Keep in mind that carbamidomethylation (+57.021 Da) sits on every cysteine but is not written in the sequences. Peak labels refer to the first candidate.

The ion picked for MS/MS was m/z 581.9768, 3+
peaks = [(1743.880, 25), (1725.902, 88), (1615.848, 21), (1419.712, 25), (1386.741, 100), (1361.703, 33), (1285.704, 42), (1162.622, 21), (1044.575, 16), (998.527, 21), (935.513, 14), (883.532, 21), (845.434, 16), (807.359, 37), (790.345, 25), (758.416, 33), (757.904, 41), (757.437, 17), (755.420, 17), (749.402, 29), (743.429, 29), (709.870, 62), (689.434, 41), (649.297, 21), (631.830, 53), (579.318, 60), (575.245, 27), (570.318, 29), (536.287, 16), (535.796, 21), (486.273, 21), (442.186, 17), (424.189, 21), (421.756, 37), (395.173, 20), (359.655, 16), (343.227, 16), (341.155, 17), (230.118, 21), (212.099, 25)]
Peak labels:
y(12)+ 1386.741
y(10)++ 579.318
y(11)+ 1285.704
y(13)++ 757.904
y(7)++ 421.756
y(6)+ 743.429
y(10)-H2O++ 570.318
b(2)-H2O+ 212.099
y(14)+ 1615.848
y(8)++ 486.273
Peptide matches:
1. QTQTQSVEVPFRPAR (99%)
Mods: none
Formula: C75H122N24O24
Theoretical neutral mass: 1742.9064 Da
Precursor mass error: +1.3 ppm
Cleavages seen: 8 of 14
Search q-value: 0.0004
Order not fixed by the main ion series: S6-V7, P10-R15

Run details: The sample under study is from Oncorhynchus mykiss. Sample conditions: material: posterior intestinal mucosa; treatment: Yersinia ruckeri biotype 2 (A7959-11) bath exposure; time: 3 days post exposure; extract: FASP tryptic digest. The enzyme used for digestion was trypsin. Instrument: TripleTOF 5600.